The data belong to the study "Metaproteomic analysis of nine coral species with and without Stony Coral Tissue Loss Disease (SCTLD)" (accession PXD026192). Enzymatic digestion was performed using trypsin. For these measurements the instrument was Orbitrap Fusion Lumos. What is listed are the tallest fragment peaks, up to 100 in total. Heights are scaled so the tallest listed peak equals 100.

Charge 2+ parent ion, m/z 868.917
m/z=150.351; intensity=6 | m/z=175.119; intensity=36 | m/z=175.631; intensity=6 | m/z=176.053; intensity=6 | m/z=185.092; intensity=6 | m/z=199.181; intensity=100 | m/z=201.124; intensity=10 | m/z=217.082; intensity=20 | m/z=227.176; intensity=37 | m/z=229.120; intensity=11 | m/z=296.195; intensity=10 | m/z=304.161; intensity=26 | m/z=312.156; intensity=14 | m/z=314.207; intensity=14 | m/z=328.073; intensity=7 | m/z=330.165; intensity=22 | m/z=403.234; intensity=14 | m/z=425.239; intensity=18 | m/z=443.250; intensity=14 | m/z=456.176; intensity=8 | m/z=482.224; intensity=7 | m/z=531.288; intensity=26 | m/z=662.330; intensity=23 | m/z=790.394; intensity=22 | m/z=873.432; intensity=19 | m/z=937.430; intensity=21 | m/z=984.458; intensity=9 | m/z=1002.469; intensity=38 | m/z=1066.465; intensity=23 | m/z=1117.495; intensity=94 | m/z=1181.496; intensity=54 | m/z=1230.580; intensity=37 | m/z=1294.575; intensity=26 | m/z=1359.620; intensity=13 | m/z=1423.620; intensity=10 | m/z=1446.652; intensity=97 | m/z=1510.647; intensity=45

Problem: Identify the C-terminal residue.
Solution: Arginine (R)

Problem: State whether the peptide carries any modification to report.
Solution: Yes, the peptide is modified: oxidation on M8.

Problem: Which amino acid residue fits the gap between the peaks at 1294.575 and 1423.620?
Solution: Measured gap 129.045 versus residue mass 129.043: a match to glutamate (E).

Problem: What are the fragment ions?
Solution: 199.181 (a2); 1446.652 (y12-CH4SO); 1117.495 (y9-CH4SO); 1181.496 (y9); 1510.647 (y12); 1002.469 (y8-CH4SO); 1230.580 (y10-CH4SO); 227.176 (b2); 175.119 (y1); 531.288 (y4); 1294.575 (y10); 304.161 (y2); 1066.465 (y8); 662.330 (y5); 790.394 (y6); 330.165 (internal-ISE); 937.430 (y7); 217.082 (internal-SE); 425.239 (b4-H2O); 312.156 (internal-ISE-H2O); 443.250 (b4); 314.207 (b3); 403.234 (y3); 1359.620 (y11-CH4SO); 229.120 (internal-ID); 296.195 (b3-H2O); 201.124 (internal-IS); 1423.620 (y11)

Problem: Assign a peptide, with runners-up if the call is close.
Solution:
#1 IISEIDEM[Oxidation]QMQVER (very strong, 99%)

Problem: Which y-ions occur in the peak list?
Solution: y1, y2, y3, y4, y5, y6, y7, y8, y9, y10, y11 and y12.